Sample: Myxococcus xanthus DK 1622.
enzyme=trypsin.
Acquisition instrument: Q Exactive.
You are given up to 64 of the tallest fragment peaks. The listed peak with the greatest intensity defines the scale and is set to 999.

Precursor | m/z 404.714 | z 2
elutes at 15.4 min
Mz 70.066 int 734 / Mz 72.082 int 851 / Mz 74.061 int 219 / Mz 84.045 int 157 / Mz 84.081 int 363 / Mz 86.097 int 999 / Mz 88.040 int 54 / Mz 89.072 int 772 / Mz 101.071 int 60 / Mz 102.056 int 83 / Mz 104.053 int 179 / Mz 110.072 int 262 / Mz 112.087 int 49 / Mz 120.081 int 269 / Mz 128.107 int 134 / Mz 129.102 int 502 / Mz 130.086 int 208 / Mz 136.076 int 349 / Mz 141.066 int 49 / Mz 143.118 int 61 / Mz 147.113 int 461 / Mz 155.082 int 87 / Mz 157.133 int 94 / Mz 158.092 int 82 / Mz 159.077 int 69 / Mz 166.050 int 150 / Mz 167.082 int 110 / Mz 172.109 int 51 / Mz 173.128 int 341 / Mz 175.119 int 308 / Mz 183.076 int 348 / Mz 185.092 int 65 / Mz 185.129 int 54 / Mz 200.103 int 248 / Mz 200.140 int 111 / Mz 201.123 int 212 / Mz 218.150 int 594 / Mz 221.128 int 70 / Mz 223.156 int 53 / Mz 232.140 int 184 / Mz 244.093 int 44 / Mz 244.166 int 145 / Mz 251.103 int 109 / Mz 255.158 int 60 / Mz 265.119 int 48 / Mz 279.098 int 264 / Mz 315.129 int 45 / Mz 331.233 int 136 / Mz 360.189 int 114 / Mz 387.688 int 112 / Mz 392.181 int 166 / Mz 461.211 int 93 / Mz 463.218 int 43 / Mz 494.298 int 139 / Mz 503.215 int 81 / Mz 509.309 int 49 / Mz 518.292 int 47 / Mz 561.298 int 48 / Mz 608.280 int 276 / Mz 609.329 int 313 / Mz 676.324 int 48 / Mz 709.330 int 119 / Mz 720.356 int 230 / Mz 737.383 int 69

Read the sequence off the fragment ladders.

At charge 2+, a precursor m/z of 404.714 gives a neutral mass of 807.413 Da.

y series, reading in from the C-terminus, initial value water plus a proton (19.018):
y1 147.113: +128.095 = K
y2 218.150: +71.037 = A
y3 331.233: +113.083 = L/I
y4 494.298: +163.065 = Y
y5 609.329: +115.031 = D
y6 737.383: +128.054 = Q
How far from the last y ion to MH+? 71.04 = A

With a proton (1.007) as the starting point, the b ladder from the N-terminus reads:
b2 200.103: +199.096 = tentatively A + Q, order unknown
b3 315.129: +115.026 = D

Match = AQDYLAK, mass (calc.) = 807.413 Da. The steps do not tell L from I, so the letters chosen there are not shown by the ladders.

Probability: 0.99
Ion assignments:
| m/z | ion |
|---|---|
| 84.045 | imm(Q-NH3) |
| 84.081 | imm(K-NH3) |
| 86.097 | imm(L/I) |
| 88.040 | imm(D) |
| 101.071 | imm(Q) |
| 129.102 | y1-H2O |
| 130.086 | y1-NH3 |
| 136.076 | imm(Y) |
| 147.113 | y1 |
| 172.109 | a2 |
| 183.076 | b2-NH3 |
| 200.103 | b2 |
| 200.140 | y2-H2O |
| 201.123 | y2-NH3 |
| 218.150 | y2 |
| 315.129 | b3 |
| 331.233 | y3 |
| 360.189 | y6-H2O(2+) |
| 392.181 | internal DYL |
| 463.218 | internal DYLA |
| 494.298 | y4 |
| 609.329 | y5 |
| 720.356 | y6-NH3 |
| 737.383 | y6 |